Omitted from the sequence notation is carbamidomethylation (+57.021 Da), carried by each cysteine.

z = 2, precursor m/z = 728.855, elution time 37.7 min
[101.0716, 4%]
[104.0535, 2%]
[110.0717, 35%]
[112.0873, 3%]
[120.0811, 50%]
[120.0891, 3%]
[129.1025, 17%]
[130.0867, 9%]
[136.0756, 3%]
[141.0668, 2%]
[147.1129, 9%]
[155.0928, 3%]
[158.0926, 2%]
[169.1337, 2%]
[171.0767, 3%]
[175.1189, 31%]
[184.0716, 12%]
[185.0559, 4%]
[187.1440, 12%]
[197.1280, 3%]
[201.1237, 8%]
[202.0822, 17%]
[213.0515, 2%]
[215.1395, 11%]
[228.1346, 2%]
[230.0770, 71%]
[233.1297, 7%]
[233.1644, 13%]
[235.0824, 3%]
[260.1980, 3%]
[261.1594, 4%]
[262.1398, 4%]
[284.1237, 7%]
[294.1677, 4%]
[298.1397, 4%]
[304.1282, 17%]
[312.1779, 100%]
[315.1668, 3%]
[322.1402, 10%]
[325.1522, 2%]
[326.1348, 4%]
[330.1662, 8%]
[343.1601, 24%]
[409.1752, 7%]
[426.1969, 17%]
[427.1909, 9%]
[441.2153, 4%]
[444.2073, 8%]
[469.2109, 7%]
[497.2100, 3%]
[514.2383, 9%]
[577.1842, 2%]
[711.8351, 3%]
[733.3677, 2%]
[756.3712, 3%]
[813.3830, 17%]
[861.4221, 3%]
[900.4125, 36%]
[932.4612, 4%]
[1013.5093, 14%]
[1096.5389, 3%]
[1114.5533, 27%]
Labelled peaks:
175.1189: y1+ +R
312.1779: y2+ +H
514.2383: y4+ +SD
756.3712: y6+ +LE
813.3830: y7+ +G
900.4125: y8+ +S
1013.5093: y9+ +L
1114.5533: y10+ +T
230.0770: b2+ +ND
343.1601: b3+ +I
444.2073: b4+ +T
158.0926: y1-NH3+
294.1677: y2-H2O+
497.2100: y4-NH3+
1096.5389: y10-H2O+
213.0515: b2-NH3+
325.1522: b3-H2O+
326.1348: b3-NH3+
426.1969: b4-H2O+
427.1909: b4-NH3+
202.0822: a2+
315.1668: a3+
187.1440: int(IT-CO)
197.1280: int(IT-H2O)
201.1237: int(LS)
215.1395: int(IT)
330.1662: int(DIT)
110.0717: H immonium
112.0873: R-NH3 immonium
Leading candidate: NDITLSGLESDHR, confident
PTMs: none
Elemental formula: C59H97N19O24
Share of listed intensity explained: 68%
Bonds covered: 9 of 12
Protein's organism: Homo sapiens
Precursor neutral mass: 1455.695 Da

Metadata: The sample material stems from Homo sapiens. Conditions of this sample: material: skin, inner arm (sun-protected); extract: cellular fraction (NaCl/CHAPS). The digestion used trypsin. Instrument: LTQ Orbitrap Velos.